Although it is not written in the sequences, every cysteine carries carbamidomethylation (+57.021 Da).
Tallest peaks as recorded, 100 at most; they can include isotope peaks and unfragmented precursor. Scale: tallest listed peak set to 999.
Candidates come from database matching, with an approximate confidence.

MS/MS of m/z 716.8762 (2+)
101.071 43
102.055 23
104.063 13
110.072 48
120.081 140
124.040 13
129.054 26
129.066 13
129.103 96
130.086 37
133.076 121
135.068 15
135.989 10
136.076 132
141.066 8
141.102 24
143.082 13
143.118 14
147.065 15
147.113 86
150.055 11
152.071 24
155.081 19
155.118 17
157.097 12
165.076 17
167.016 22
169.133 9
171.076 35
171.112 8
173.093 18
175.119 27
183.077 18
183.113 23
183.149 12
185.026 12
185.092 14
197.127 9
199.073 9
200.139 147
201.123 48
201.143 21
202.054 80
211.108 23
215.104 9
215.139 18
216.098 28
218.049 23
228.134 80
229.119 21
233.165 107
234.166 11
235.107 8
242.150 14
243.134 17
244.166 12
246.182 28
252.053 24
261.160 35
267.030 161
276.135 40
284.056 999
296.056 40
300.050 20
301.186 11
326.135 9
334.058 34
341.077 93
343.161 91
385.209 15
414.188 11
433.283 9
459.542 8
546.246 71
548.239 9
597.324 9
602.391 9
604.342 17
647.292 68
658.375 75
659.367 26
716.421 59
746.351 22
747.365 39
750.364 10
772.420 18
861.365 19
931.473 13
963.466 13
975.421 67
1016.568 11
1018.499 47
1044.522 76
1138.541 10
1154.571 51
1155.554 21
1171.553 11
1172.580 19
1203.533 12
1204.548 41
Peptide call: LFQGNTNPTDVVK
Chance of being right: 0.99
Modified residues: none
Calculated monoisotopic mass: 1431.7358 Da
Precursor error: +1.4 ppm
Cleavages seen: 6 of 12
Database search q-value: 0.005
Protein's organism: Danio rerio
Precursor neutral mass: 1431.738 Da
Residues the ladder does not order: L1-F2, G4-T6, P8-V11
Marked peaks:
101.071 imm. Q
120.081 imm. F
129.103 y1-H2O
130.086 y1-NH3
147.113 y1
233.165 a2
234.166 a2 isotope
246.182 y2
261.160 b2
658.375 y6
772.420 y7
1044.522 y10
1154.571 y11-H2O
1155.554 y11-NH3
1172.580 y11

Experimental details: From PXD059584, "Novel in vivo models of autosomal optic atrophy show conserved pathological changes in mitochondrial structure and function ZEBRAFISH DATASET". Sample species: Danio rerio. Conditions of this sample: material: larval heads. Proteolysis: trypsin. What were the spectra measured on? Q Exactive. Peaks come from MaxQuant's processed lists, in which most multiply charged fragments are given as 1+.